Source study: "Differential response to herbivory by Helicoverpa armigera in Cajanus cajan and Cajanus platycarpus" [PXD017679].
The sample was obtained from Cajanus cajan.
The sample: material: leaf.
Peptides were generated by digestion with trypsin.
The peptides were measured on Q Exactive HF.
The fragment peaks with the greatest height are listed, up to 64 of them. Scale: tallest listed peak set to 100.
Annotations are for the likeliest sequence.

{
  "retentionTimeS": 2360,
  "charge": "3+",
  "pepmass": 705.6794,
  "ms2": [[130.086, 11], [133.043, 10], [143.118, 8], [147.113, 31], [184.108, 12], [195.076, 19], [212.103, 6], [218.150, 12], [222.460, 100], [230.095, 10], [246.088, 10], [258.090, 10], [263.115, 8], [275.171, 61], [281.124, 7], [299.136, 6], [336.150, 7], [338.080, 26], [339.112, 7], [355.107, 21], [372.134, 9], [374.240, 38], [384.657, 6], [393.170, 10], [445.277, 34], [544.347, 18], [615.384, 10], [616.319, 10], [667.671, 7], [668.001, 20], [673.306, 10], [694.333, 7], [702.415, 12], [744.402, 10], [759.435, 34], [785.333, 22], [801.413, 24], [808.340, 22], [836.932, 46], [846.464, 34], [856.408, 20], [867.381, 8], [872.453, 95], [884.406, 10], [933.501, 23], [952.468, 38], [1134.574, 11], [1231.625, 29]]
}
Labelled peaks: y20²⁺ = 872.45; y3 = 275.17; y19²⁺ = 836.93; y4 = 374.24; y21²⁺ = 952.47; y5 = 445.28; y10 = 846.46; y9 = 759.44; y1 = 147.11; y15 = 1231.63; y18²⁺ = 801.41; y11 = 933.50; b7 = 785.33; b3-NH3 = 355.11; a8 = 856.41; b2-NH3 = 195.08; y6 = 544.35; a2 = 184.11; y2 = 218.15; y8 = 702.42; y14 = 1134.57; y1-NH3 = 130.09; b8 = 884.41; imm C(cam) = 133.04; y7 = 615.38; PC(cam) internal = 258.09; b7²⁺ = 393.17; PC(cam)-CO internal = 230.10; y15²⁺ = 616.32; b3 = 372.13; b8-NH3 = 867.38; b2 = 212.10; b7-NH3²⁺ = 384.66; PGGS internal = 299.14
Leading candidate: NPC(cam)AADRVPGGSSSGSAVAVGAK - 99%
Mods: carbamidomethylation on C3 | Chemical formula: C85H143N29O32S | Monoisotopic mass: 2114.0175 Da | Share of listed intensity explained: 75% | Backbone bonds with an ion: 18 of 22 | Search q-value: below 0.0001 | From protein: Glutamyl-tRNA(Gln) amidotransferase subunit A (KK1_007022, A0A151U4X2) | Location: 100-122 | Organism: Cajanus cajan